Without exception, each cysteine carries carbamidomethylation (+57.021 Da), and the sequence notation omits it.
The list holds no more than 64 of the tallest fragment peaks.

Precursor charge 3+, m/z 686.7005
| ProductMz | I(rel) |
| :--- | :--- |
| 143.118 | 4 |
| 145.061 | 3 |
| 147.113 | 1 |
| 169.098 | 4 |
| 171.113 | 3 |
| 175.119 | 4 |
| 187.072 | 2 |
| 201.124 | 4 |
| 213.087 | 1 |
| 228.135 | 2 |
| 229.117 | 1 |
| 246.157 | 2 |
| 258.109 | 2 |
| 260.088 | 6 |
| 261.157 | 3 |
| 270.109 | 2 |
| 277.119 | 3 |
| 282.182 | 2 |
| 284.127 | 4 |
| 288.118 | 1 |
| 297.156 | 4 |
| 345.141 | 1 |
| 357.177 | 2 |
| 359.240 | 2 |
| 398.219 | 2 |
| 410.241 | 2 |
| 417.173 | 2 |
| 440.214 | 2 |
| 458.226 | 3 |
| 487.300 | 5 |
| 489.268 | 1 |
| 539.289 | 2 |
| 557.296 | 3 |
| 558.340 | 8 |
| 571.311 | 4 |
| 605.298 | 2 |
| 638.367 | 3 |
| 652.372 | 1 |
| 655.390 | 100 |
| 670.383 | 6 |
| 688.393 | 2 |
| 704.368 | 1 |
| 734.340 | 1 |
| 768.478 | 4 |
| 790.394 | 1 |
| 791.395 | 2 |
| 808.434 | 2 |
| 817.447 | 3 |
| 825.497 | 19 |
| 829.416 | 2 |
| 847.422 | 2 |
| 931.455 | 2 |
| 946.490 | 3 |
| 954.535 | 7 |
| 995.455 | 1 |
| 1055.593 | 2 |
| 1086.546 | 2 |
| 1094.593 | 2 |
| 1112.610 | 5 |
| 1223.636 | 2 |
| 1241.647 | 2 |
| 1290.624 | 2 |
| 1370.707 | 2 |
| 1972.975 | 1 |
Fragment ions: 175.119 y1 +R, 246.157 y2 +A, 359.240 y3 +I, 487.300 y4 +Q, 558.340 y5 +A, 655.390 y6 +P, 768.478 y7 +L, 825.497 y8 +G, 954.535 y9 +E, 1055.593 y10 +T, 1112.610 y11 +G, 1241.647 y12 +E, 171.113 b2 +VA, 228.135 b3 +G, 357.177 b4 +E, 557.296 b6 +SL, 670.383 b7 +I, 817.447 b8 +F, 946.490 b9 +E, 1290.624 b13, 638.367 y6-NH3, 1094.593 y11-H2O, 1223.636 y12-H2O, 1370.707 y13-H2O, 539.289 b6-H2O, 652.372 b7-H2O, 1086.546 b11-H2O, 143.118 a2, 169.098 int PA, 187.072 int GE, 201.124 int SL, 258.109 int AGE, 270.109 int EGT-H2O, 277.119 int FE, 282.182 int LPA, 288.118 int EGT, 297.156 int PAQ, 345.141 int AGES, 410.241 int LPAQ
Interpretation: VAGESLIFEGTEGLPAQIAR
Estimated probability: 0.99
Modified residues: none
Formula: C91H148N24O30
Explained intensity: 81%
Bond coverage: 17 of 19
Species: Enterobacter cloacae
Observed mass: 2057.080 Da

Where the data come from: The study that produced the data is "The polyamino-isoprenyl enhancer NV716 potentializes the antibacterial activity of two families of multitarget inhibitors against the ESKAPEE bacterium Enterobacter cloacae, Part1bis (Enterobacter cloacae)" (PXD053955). Taxon: Enterobacter cloacae. Recorded for this sample: strain: ATCC 23355; material: cell lysate; extract: streptavidin enrichment of click-labelled proteins. Digestion enzyme: trypsin. Spectra were acquired on Q Exactive Plus. Where isotope peaks gave a fragment's charge, it was converted to its singly charged m/z.